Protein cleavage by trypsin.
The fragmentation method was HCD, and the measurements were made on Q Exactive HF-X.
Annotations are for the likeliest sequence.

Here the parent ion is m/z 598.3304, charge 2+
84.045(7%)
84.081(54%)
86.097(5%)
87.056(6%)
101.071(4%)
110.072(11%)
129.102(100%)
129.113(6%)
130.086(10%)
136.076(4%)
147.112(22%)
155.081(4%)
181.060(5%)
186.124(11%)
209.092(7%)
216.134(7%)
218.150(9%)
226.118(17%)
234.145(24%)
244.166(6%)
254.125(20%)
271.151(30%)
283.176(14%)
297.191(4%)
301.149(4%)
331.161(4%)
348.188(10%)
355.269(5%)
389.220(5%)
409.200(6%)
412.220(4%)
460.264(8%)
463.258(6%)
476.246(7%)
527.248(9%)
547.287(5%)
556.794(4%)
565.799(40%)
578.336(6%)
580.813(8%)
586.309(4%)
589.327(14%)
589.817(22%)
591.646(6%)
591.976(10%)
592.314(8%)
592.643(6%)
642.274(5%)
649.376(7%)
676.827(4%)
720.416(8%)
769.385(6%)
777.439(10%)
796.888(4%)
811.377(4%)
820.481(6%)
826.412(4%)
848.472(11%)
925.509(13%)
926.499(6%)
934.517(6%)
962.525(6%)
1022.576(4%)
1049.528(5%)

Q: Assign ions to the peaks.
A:
imm. K-NH3 84.081
imm. L/I 86.097
a1 87.056
y1-H2O 129.102
imm. R 129.113
y1-NH3 130.086
y1 147.112
y2-H2O 216.134
y2 234.145
b2-NH3 254.125
b2 271.151
y7-NH3++ 301.149
y3-NH3 331.161
y3 348.188
b8++ 389.220
y10++ 463.258
y5 476.246
y6 547.287
b5 578.336
parent-H2O++ 589.327
parent-NH3++ 589.817
b6 649.376
b7 720.416
b8 777.439
a9 820.481
b9 848.472
y10 925.509
a10 934.517
b10 962.525

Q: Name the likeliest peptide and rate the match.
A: NRPPLAAGANSK
Confidence in the match: near certain, 99%
Also possible: none

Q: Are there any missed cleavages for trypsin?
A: Zero missed sites.

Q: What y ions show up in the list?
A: y1, y2, y3, y5, y6 and y10.